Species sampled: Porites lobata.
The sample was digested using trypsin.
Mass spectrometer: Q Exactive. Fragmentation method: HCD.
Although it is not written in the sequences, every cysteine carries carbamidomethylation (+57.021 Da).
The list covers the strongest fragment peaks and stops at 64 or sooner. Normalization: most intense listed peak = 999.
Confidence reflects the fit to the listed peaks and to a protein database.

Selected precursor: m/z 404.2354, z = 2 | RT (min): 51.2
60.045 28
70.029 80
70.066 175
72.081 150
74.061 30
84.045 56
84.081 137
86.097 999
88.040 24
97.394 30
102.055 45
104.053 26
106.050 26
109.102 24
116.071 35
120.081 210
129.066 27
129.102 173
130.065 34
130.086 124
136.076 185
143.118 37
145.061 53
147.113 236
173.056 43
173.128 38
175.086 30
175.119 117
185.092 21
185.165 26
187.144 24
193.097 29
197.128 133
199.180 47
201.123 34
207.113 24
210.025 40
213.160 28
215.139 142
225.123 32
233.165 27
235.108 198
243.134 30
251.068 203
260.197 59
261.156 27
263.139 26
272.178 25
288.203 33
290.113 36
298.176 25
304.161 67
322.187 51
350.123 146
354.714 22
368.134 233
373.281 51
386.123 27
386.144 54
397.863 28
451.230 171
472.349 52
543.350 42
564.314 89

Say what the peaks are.
72.081: V immonium, 84.081: K-NH3 immonium, 86.097: L/I immonium, 88.040: a1, 129.102: y1-H2O, 130.086: y1-NH3, 136.076: Y immonium, 145.061: a2, 147.113: y1, 173.056: b2, 260.197: y2, 373.281: y3, 472.349: y4

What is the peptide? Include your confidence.
DGYVLIK
P(correct): 0.99
Alternatives: nothing close

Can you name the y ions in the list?
y1, y2, y3 and y4.

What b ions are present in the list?
b2.

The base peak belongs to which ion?
At m/z 86.097 the ion is L/I immonium, which denotes the immonium ion of leucine or isoleucine.